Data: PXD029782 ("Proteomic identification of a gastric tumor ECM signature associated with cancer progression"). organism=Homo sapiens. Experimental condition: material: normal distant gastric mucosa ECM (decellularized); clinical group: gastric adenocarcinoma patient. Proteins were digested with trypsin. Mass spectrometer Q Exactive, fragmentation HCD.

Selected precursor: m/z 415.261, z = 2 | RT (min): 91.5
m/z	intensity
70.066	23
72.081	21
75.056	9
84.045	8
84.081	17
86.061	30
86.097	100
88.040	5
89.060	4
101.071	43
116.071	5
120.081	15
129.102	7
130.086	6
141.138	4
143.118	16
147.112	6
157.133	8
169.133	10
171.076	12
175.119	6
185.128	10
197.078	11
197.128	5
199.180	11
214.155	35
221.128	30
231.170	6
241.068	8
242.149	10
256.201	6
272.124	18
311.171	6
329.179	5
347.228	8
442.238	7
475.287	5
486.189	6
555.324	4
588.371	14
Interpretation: unidentified
Precursor neutral mass: 828.507 Da